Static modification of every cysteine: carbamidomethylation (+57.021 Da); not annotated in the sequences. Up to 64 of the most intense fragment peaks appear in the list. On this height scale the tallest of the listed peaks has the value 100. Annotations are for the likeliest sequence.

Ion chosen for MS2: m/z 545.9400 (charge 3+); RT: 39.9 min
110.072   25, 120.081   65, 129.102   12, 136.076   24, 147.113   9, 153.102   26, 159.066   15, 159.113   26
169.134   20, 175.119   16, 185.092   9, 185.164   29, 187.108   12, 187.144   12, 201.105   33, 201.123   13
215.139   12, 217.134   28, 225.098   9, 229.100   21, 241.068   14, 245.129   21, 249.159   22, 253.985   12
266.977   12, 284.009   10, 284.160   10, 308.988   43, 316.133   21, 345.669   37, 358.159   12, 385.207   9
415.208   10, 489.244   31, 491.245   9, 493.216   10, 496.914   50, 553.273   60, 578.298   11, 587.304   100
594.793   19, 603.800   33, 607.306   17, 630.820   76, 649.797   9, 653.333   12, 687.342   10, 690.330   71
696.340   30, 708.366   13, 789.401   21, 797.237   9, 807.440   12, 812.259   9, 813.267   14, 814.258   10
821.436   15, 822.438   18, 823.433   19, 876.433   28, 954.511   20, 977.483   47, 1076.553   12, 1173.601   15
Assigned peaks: 175.119 = y1 +R, 553.273 = y5, 690.330 = y6 +H, 345.669 = y6(2+), 789.401 = y7 +V, 876.433 = y8 +S, 977.483 = y9 +T, 489.244 = y9(2+), 1076.553 = y10 +V, 1173.601 = y11 +P, 587.304 = y11(2+), 630.820 = y12(2+) +S, 696.340 = y13(2+) +M, 496.914 = y14(3+) +P, 245.129 = b2 +FP, 578.298 = y11-H2O(2+), 687.342 = y13-H2O(2+), 358.159 = b3-H2O, 217.134 = a2, 159.113 = internal-SV-CO, 185.092 = internal-SP, 187.108 = internal-SV, 201.105 = internal-PM-CO, 201.123 = internal-VT, 229.100 = internal-PM, 284.160 = internal-SPV, 316.133 = internal-PMS, 385.207 = internal-SPVT, 110.072 = H immonium, 120.081 = F immonium, 136.076 = Y immonium
Putative peptide: FPMSPVTSVHGGTYR (0.90)
Modifications: none; Elemental formula: C73H110N20O21S; Precursor error: +6.5 ppm; Explained intensity: 65%; Bonds covered: 11 of 14; Protein: Leukocyte immunoglobulin-like receptor subfamily B member 4 (LILRB4, Q8NHJ6); Taxon: Homo sapiens; Precursor neutral mass: 1634.798 Da

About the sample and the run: Sample species: Homo sapiens. Fragmentation used: HCD.